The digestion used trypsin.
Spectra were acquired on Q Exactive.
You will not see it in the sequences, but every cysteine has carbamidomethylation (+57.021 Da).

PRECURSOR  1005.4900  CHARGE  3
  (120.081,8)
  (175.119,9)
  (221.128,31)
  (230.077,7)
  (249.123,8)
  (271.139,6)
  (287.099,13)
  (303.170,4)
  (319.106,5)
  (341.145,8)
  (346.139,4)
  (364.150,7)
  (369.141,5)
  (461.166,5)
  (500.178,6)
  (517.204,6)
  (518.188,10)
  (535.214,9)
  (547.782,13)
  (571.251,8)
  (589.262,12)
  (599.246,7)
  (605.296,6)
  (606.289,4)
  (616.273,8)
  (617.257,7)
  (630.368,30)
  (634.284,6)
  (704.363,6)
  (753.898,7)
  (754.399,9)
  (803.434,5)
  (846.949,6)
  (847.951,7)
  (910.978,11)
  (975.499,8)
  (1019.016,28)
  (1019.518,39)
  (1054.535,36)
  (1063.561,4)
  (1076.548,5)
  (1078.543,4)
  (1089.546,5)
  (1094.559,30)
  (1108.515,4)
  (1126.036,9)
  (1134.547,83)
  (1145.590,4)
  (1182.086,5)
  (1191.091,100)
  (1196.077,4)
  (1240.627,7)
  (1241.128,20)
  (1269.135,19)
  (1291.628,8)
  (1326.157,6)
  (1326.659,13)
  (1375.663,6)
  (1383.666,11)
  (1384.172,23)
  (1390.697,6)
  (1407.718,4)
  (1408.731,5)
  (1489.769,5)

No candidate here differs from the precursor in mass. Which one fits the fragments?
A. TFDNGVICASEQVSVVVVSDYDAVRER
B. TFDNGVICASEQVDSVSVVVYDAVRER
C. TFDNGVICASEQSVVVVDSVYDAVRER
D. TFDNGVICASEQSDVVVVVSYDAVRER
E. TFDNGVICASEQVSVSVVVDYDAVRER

Result: C, TFDNGVICASEQSVVVVDSVYDAVRER.

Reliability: 99%
Peak identities: y21++ 1191.091; y20++ 1134.547; y18++ 13C 1019.518; y19++ 1054.535; a2 221.128; y9 1094.559; y5 630.368; y18++ 1019.016; y25++ 13C 1384.172; y22++ 13C 1241.128; y23++ 1269.135; int. DNG 287.099; y24++ 13C 1326.659; y9++ 547.782; y16++ 910.978; y25++ 1383.666; b5-NH3 518.188; y20-NH3++ 1126.036; y1 175.119; y13++ 13C 754.399; b5 535.214; b2 249.123; immonium F 120.081; y17++ 975.499; b6-H2O 616.273; y11-NH3 1291.628; b6-NH3 617.257; b3 364.150; y22++ 1240.627; y13++ 753.898; int. DN 230.077; b5-H2O 517.204; y15++ 846.949; y12++ 704.363; int. NGV 271.139; b6 634.284; y10++ 605.296; y24++ 1326.157; y12-NH3 1390.697; int. CAS 319.106; y21-H2O++ 1182.086; y13-NH3 1489.769; y14++ 803.434; y12 13C 1408.731; b4-NH3 461.166; y9-H2O 1076.548; y12 1407.718; b3-H2O 346.139; a6 606.289